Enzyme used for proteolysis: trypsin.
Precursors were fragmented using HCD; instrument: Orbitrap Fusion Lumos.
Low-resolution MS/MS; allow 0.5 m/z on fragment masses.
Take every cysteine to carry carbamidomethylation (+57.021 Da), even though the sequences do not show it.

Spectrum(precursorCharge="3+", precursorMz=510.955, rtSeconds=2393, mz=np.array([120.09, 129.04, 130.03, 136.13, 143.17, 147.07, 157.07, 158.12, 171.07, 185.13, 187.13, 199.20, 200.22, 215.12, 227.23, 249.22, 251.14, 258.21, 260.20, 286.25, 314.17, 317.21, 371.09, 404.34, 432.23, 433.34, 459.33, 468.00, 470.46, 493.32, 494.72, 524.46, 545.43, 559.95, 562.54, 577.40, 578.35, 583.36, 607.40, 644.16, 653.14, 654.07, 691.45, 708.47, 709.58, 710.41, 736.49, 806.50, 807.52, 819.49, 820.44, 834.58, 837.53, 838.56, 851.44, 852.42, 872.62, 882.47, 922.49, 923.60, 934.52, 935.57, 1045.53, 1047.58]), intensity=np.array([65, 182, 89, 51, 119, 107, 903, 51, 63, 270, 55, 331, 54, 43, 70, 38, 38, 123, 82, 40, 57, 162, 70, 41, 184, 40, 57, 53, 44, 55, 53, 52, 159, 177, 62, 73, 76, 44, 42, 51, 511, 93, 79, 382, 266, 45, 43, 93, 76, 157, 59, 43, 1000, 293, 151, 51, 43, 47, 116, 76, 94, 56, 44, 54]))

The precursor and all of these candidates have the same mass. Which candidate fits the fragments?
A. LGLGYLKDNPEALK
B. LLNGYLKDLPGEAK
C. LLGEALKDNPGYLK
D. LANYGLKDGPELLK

Option C, LLGEALKDNPGYLK. Ion types: b and y; matched: 4 for A, 7 for B, 13 for C and 5 for D.

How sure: 99%
Fragment ions:
m/z 653.14: y12²⁺
m/z 199.20: a2
m/z 129.04: y1-H2O
m/z 559.95: y10²⁺
m/z 147.07: y1
m/z 934.52: y8
m/z 806.50: y7
m/z 260.20: y2
m/z 691.45: y6
m/z 577.40: y5
m/z 227.23: b2
m/z 935.57: y8 iso1
m/z 1047.58: y9
m/z 524.46: y9²⁺
m/z 136.13: imm(Y)